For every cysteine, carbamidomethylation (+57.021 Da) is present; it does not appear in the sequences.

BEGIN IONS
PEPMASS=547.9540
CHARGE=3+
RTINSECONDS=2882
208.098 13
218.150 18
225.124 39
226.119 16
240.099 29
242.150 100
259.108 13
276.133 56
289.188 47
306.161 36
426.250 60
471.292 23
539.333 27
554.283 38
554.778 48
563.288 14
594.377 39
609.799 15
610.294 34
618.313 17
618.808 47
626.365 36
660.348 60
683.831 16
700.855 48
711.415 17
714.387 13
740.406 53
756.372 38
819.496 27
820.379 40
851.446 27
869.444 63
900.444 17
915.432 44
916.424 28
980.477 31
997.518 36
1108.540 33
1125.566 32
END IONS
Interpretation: LQFQQQQ[Deamidated]NSIHAAK
Probability: 95%
Mods: deamidation on Q7 | Precursor error: +8.0 ppm | Precursor neutral mass: 1640.840 Da
Assigned peaks:
218.150 y2
289.188 y3
426.250 y4
539.333 y5
626.365 y6
740.406 y7
869.444 y8
997.518 y9
1125.566 y10
563.288 y10(2+)
700.855 y12(2+)
242.150 b2
851.446 y8-18
980.477 y9-17
1108.540 y10-17
554.283 y10-18(2+)
554.778 y10-17(2+)
618.313 y11-18(2+)
618.808 y11-17(2+)
225.124 b2-17
756.372 b6-17
276.133 int QF

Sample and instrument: The analysed material came from Homo sapiens. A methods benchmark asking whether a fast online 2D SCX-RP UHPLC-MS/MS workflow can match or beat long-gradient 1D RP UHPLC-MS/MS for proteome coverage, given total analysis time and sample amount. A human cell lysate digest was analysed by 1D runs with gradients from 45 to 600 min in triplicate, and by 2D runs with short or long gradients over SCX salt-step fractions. Sample conditions: run type: fraction series; material: cell lysate tryptic digest; method: 2D SCX-RP UHPLC-MS/MS, long gradients; fraction: SCX 50 mM salt step. enzyme=trypsin. The fragmentation method was HCD.